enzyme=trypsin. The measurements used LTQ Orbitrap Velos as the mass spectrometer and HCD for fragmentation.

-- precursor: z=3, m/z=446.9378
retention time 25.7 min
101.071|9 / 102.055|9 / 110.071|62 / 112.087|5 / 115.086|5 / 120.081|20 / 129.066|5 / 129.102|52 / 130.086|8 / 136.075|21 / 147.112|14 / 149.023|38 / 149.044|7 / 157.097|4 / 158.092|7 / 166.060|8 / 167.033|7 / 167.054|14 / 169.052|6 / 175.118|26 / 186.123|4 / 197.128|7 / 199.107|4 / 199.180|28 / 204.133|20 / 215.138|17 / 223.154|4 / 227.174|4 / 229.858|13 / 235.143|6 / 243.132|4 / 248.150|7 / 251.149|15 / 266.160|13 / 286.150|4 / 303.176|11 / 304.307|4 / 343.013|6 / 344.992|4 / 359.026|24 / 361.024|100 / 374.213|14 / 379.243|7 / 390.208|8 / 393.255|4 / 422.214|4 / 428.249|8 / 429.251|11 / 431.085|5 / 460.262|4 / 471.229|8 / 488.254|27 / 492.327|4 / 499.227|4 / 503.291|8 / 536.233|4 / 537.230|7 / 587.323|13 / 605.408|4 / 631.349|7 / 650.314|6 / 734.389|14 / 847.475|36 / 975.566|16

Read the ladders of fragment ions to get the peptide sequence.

The precursor m/z of 446.9378 at charge 3+ translates to a neutral mass of 1337.792 Da.

Take water plus a proton (19.018) as the start and read the y series from the C-terminus:
y1 175.118: +156.100 = R
y2 303.176: +128.058 = Q
y3 374.213: +71.037 = A
y4 488.254: +114.041 = N
y5 587.323: +99.069 = V
y6 734.389: +147.066 = F
y7 847.475: +113.086 = L/I
y8 975.566: +128.091 = K
Spacing between the final y ion and MH+: 363.23 = a gap, left open

b series, read from the N-terminus, starting from a proton (1.007):
b2 227.174: +226.167 = a gap consistent with L/I + L/I
b4 492.327: +265.153 = perhaps H + K (order unknown)
b5 605.408: +113.081 = L/I

Across the two ladders, b 227.174 to the complement of y 975.566: 137.07 = H

So far the sequence reads [gap 226.167]HKLFVNAQR, with masses in place of the unread parts. Leu and Ile weigh the same, so both are written L.

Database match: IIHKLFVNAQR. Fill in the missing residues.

226.167 Da is II, whose residues add up to 226.168.
Peptide mass: 1337.793 Da (calculated).

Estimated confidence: 99%
Peak annotations: 175.118 (y1 +R) | 303.176 (y2 +Q) | 374.213 (y3 +A) | 488.254 (y4 +N) | 587.323 (y5 +V) | 734.389 (y6 +F) | 847.475 (y7 +L) | 975.566 (y8 +K) | 227.174 (b2 +II) | 492.327 (b4 +HK) | 605.408 (b5 +L) | 158.092 (y1-NH3) | 286.150 (y2-NH3) | 471.229 (y4-NH3) | 199.180 (a2) | 379.243 (int(IHK)) | 101.071 (imm Q) | 110.071 (imm H) | 112.087 (imm R-NH3) | 120.081 (imm F)